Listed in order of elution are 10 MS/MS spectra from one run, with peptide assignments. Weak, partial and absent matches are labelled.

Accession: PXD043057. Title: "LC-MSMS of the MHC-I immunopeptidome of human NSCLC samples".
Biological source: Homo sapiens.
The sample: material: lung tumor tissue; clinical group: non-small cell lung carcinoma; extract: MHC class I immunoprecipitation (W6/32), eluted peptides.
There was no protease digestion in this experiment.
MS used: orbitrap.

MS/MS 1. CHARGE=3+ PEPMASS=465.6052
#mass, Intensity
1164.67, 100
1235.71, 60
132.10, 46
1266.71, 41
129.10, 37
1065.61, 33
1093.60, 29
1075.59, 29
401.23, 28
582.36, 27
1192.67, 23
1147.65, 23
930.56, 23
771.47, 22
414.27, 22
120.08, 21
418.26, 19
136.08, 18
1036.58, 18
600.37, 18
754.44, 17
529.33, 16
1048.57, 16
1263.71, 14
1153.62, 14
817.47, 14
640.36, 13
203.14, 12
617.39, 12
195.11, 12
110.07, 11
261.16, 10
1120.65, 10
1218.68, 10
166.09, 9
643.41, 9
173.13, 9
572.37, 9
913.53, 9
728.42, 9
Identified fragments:
mz,ion
132.10,y1 +L
203.14,y2 +A
1266.71,y11
1093.60,b9
1192.67,b10 +V
1263.71,b11 +A
1075.59,b9-H2O
1065.61,a9
1164.67,a10
1235.71,a11
110.07,imm(H)
136.08,imm(Y)
Assignment: KPHRYRPGTVAL
Confidence in the match: 90%
Modifications: none | Share of listed intensity explained: 48%

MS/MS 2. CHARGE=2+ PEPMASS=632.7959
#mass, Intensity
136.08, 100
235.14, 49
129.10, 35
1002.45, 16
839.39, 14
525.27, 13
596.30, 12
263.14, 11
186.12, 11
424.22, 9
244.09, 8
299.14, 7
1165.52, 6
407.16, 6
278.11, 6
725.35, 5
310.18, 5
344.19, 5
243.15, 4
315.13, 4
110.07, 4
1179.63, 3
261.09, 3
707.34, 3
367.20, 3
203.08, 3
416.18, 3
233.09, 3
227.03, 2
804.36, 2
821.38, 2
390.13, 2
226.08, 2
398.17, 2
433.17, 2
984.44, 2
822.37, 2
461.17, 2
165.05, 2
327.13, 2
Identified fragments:
mz,ion
310.18,y2 +KY
367.20,y3 +G
424.22,y4 +G
525.27,y5 +T
596.30,y6 +A
725.35,y7 +E
839.39,y8 +N
1002.45,y9 +Y
1165.52,y10 +Y
263.14,b2 +VY
707.34,y7-H2O
821.38,y8-H2O
822.37,y8-NH3
984.44,y9-H2O
235.14,a2
186.12,int. GK
226.08,int. NE-H2O
243.15,int. GGK
244.09,int. NE
278.11,int. YN
299.14,int. YY-CO
315.13,int. NEA
327.13,int. YY
344.19,int. TGGK
407.16,int. YNE
416.18,int. NEAT
136.08,imm(Y)
Assignment: VYYNEATGGKY
Confidence in the match: 99%
Modifications: none | Share of listed intensity explained: 83%

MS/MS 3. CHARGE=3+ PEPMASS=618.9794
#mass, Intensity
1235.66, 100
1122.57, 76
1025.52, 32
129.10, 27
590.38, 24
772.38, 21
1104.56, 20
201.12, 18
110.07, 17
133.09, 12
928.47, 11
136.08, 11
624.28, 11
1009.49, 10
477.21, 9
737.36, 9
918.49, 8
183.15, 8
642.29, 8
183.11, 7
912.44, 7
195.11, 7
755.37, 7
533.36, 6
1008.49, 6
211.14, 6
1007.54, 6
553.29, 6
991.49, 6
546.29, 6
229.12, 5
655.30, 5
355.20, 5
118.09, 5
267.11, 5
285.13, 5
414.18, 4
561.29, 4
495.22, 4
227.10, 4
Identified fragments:
mz,ion
118.09,y1 +V
546.29,y5
772.38,y7 +PE
229.12,b2 +EV
495.22,b4 +EH
642.29,b5 +F
755.37,b6 +L
477.21,b4-H2O
624.28,b5-H2O
737.36,b6-H2O
201.12,a2
355.20,int. PEK
414.18,int. EHF
655.30,int. PEKNGE
110.07,imm(H)
Assignment: EVEHFLKAEPEKNGEV
Confidence in the match: 90%
Modifications: none | Share of listed intensity explained: 25%

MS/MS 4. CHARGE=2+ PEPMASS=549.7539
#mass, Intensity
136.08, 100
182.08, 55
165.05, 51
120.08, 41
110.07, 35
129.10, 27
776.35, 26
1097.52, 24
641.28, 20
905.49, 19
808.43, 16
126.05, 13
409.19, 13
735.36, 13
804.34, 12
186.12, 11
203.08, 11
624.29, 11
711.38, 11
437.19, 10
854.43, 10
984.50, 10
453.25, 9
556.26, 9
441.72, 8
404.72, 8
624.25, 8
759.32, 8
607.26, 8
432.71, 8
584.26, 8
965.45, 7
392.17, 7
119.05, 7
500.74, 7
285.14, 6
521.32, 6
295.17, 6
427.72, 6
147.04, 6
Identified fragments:
mz,ion
182.08,y1 +Y
295.17,y2 +L
437.19,b4
584.26,b5 +F
641.28,b6 +G
804.34,b7 +Y
624.25,b6-NH3
409.19,a4
556.26,a5
776.35,a7
285.14,int. HF
110.07,imm(H)
120.08,imm(F)
136.08,imm(Y)
Assignment: GNQHFGYLY
Confidence in the match: 95%
Modifications: none | Share of listed intensity explained: 52%

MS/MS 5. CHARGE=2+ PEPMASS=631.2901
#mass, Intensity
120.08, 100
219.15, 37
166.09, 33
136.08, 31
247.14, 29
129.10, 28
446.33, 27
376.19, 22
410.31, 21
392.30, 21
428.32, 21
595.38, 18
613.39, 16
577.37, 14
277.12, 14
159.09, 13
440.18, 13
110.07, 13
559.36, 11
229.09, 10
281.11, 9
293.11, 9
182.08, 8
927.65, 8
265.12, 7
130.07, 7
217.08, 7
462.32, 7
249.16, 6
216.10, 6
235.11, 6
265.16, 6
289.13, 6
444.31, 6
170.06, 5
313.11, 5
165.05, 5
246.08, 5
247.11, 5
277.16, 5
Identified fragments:
mz,ion
166.09,y1 +F
281.11,y2 +D
247.14,b2 +VF
376.19,b3 +E
219.15,a2
216.10,int. NT
217.08,int. TD
229.09,int. NN
249.16,int. YI-CO
265.12,int. EY-CO
277.12,int. FE
277.16,int. YI
293.11,int. EY
440.18,int. FEY
120.08,imm(F)
136.08,imm(Y)
Assignment: VFEYINNTDF
Confidence in the match: 70%

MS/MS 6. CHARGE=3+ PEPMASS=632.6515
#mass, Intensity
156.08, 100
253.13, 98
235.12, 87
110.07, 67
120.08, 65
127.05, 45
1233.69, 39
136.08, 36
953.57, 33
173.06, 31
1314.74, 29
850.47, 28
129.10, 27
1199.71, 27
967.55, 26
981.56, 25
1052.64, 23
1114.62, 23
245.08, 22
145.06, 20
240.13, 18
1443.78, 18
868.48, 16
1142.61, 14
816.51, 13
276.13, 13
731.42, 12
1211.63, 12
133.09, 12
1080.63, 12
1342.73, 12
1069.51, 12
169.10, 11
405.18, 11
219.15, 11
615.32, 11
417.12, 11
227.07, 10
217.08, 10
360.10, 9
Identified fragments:
mz,ion
156.08,y1 +H
253.13,y2 +P
1233.69,y10
173.06,b2 +GD
417.12,b4 +ED
1069.51,b9
235.12,y2-H2O
1314.74,y11-H2O
145.06,a2
217.08,int. DE-CO
227.07,int. DE-H2O
245.08,int. DE
276.13,int. FQ
360.10,int. DED
110.07,imm(H)
120.08,imm(F)
Assignment: GDEDFVHLRVFQSLPH
Confidence in the match: 90%
Modifications: none | Share of listed intensity explained: 57%

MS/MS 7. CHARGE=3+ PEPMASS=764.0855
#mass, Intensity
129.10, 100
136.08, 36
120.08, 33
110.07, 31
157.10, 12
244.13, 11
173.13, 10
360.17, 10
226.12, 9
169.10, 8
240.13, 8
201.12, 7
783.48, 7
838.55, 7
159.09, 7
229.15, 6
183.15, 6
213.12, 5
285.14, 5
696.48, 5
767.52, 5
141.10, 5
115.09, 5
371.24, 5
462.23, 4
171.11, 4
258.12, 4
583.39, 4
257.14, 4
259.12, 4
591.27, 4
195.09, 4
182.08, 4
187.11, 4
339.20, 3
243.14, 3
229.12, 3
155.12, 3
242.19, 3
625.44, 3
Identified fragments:
mz,ion
462.23,y4
591.27,y5 +E
157.10,b2 +GV
244.13,b3 +S
226.12,b3-H2O
339.20,b4-H2O
129.10,a2
169.10,int. VS-H2O
173.13,int. SL-CO
187.11,int. VS
201.12,int. SL
229.12,int. VE
242.19,int. LK
136.08,imm(Y)
Assignment: GVSLAALKKALAAAGYDVEKNNS
Confidence in the match: 60%

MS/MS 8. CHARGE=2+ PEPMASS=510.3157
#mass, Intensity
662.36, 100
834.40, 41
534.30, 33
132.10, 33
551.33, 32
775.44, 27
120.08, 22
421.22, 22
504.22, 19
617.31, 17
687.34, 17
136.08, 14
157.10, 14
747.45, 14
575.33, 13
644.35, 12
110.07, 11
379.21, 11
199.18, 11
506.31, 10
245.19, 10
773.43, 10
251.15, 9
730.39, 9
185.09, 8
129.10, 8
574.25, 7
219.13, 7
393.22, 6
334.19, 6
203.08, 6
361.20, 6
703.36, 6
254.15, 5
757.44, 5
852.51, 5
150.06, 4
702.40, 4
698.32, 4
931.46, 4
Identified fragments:
mz,ion
132.10,y1 +L
245.19,y2 +L
185.09,b2 +SP
421.22,b4 +VH
534.30,b5 +L
662.36,b6 +Q
775.44,b7 +I
644.35,b6-H2O
757.44,b7-H2O
157.10,a2
393.22,a4
506.31,a5
747.45,a7
251.15,int. HL
334.19,int. PVH
379.21,int. HLQ
575.33,int. PVHLQ
110.07,imm(H)
Assignment: SPVHLQILL
Confidence in the match: 98%
Modifications: none | Share of listed intensity explained: 57%

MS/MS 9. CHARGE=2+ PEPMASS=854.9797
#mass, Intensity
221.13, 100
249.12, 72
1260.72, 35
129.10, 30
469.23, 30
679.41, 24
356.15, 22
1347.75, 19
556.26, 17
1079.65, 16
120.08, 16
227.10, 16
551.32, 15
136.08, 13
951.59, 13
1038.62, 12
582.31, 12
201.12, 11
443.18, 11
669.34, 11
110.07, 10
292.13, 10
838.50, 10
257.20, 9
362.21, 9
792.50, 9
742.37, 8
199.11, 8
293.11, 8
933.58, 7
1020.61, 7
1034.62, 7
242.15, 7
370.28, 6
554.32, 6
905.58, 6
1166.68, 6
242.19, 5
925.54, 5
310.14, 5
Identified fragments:
mz,ion
310.14,y2 +QY
551.32,y4 +KL
679.41,y5 +K
792.50,y6 +I
905.58,y7 +L
1034.62,y8 +E
1260.72,y10 +PE
1347.75,y11 +S
249.12,b2 +TF
362.21,b3 +I
292.13,y2-H2O
293.11,y2-NH3
221.13,a2
199.11,int. PE-CO
201.12,int. IS
227.10,int. PE
242.15,int. LQ
242.19,int. IK
257.20,int. KK
356.15,int. PEE
370.28,int. IKK
443.18,int. SPEE
469.23,int. PEEL
582.31,int. PEELI
120.08,imm(F)
136.08,imm(Y)
Assignment: TFISPEELIKKLQY
Confidence in the match: 99%
Modifications: none | Share of listed intensity explained: 75%

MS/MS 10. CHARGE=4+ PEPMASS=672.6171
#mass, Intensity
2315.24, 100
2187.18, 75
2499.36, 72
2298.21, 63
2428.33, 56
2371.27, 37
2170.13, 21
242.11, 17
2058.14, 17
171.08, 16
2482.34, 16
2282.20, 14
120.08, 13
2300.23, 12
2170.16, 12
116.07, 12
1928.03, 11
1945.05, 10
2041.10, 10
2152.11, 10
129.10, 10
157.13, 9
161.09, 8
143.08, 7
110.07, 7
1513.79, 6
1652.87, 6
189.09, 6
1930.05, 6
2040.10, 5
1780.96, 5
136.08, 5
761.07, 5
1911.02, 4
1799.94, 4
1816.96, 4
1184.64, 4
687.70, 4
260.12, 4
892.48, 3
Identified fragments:
mz,ion
1184.64,y9
1513.79,y12 +ISE
1945.05,y15 +FKR
2058.14,y16 +L
2187.18,y17 +E
2315.24,y18 +Q
2428.33,y19 +I
2499.36,y20 +A
189.09,b2 +ST
260.12,b3 +A
129.10,y1-H2O
892.48,y7-NH3
1652.87,y13-NH3
1780.96,y14-NH3
1928.03,y15-NH3
2041.10,y16-NH3
2170.16,y17-NH3
2298.21,y18-NH3
2482.34,y20-NH3
171.08,b2-H2O
242.11,b3-H2O
161.09,a2
120.08,imm(F)
Assignment: STAIQELFKRISEQFTAMFRRK
Confidence in the match: 90%
Modifications: none | Share of listed intensity explained: 76%